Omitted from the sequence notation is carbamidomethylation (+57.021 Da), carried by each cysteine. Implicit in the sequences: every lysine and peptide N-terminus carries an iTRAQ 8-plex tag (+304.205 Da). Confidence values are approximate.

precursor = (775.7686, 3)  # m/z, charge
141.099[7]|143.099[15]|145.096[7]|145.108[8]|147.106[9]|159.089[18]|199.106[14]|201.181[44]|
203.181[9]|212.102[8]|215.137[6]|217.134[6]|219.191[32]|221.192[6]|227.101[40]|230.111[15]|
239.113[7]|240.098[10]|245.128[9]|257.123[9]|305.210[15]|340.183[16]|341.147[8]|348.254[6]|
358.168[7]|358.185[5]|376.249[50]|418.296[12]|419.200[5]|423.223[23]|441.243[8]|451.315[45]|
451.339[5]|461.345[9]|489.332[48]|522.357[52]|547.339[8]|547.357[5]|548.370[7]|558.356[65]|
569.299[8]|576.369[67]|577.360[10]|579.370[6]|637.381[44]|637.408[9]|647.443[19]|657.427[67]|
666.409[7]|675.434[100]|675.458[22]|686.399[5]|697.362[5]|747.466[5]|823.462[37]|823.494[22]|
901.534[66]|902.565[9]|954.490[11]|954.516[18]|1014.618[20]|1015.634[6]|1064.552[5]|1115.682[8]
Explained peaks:
mz,ion
451.315,y1
522.357,y2
637.381,y3
823.462,y4
954.490,y5
376.249,b1
489.332,b2
576.369,b3
675.434,b4
901.534,b6
1014.618,b7
1115.682,b8
1064.552,y6-H2O
558.356,b3-H2O
657.427,b4-H2O
348.254,a1
461.345,a2
548.370,a3
647.443,a4
199.106,int. PE-CO
215.137,int. LT
227.101,int. PE
257.123,int. QQ
159.089,imm W
305.210,tag ion
Suggested sequence: ALSVPELTQQMWDAK - 0.99
PTMs: only the fixed ones; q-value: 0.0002; Species: Arachis hypogaea; Neutral mass: 2324.284 Da; Order taken from the database: P5-E6

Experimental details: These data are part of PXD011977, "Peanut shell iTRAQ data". Sample source (organism): Arachis hypogaea. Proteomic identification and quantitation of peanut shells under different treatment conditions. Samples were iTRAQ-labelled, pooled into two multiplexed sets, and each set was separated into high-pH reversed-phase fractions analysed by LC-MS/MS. Sample conditions: run type: fraction series; material: shell; extract: high-pH reversed-phase peptide fraction; itraq channels: mixed treatment conditions. Proteins were cut into peptides with trypsin. Instrument for these spectra: TripleTOF 5600.